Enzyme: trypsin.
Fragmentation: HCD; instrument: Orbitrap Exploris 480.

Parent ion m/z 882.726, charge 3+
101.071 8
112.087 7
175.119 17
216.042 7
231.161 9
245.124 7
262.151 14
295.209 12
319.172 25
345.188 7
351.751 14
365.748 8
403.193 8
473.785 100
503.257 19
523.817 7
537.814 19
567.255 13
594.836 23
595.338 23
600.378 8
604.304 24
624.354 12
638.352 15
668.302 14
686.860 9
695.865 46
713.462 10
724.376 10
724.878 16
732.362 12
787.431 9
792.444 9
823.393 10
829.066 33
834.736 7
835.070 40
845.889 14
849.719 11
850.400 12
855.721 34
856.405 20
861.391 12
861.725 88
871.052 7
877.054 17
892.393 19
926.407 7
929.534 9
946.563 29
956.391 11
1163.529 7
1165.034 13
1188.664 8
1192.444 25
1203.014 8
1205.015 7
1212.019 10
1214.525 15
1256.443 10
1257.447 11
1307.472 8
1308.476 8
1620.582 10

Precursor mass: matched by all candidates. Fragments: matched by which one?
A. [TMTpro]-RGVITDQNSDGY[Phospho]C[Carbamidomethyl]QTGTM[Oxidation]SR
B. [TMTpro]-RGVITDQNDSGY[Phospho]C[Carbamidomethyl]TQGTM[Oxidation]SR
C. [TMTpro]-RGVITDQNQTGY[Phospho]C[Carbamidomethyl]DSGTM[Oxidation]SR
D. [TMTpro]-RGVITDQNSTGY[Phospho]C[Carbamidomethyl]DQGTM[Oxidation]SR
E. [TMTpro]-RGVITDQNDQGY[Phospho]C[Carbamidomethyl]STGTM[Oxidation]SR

It is A, [TMTpro]-RGVITDQNSDGY[Phospho]C[Carbamidomethyl]QTGTM[Oxidation]SR. Ion matches (b and y): 17 for A, 15 for B, 10 for C, 11 for D and 11 for E.

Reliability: high, 99%
Ion assignments: y1 at 175.119, y2 at 262.151, y5 at 567.255, y6 at 668.302, y8 at 956.391, y10 at 1256.443, b1 2+ at 231.161, b4 2+ at 365.748, b6 at 946.563, b6 2+ at 473.785, b7 2+ at 537.814, b8 at 1188.664, b8 2+ at 594.836, b9 2+ at 638.352, b10 2+ at 695.865, b11 2+ at 724.376, b12 2+ at 845.889, y2-NH3 at 245.124, y3-CH4SO at 345.188, y5-CH4SO at 503.257, y6-CH4SO at 604.304, y7-CH4SO at 732.362, y8-CH4SO at 892.393, y10-CH4SO at 1192.444, y11-CH4SO at 1307.472, b3-NH3 at 600.378, b4-NH3 at 713.462, b6-NH3 at 929.534, b10-H2O 2+ at 686.860, precursor-CH4SO 3+ at 861.391, precursor-NH3 3+ at 877.054, imm. Q at 101.071, imm. R-NH3 at 112.087, imm. Y(ph) at 216.042, b8 2+ iso1 at 595.338, b11 2+ iso1 at 724.878, y10 iso1 at 1257.447, y11-CH4SO iso1 at 1308.476